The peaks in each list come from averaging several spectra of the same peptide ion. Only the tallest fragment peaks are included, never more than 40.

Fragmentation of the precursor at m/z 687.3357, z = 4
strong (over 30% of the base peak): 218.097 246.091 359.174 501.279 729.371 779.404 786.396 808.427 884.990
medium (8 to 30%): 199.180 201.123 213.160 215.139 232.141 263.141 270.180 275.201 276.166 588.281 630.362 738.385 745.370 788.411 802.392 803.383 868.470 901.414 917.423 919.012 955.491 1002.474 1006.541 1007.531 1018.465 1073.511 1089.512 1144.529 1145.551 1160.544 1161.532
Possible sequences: {"N(deam)MITGAAQM(ox)DGAILVVAATDGPMPQTR": 0.50, "N(deam)M(ox)ITGAAQMDGAILVVAATDGPMPQTR": 0.25, "N(deam)MITGAAQMDGAILVVAATDGPM(ox)PQTR": 0.10}
These differ only in where the modification sits.
Matched peaks (first sequence): 276.166: y2, 501.279: y4, 729.371: y6, 786.396: y7, 901.414: y8, 1002.474: y9, 1073.511: y10, 1144.529: y11, 270.180: int. VVA, 1145.551: y11 iso1

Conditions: Sample source (organism): Escherichia coli. Fragmentation = HCD.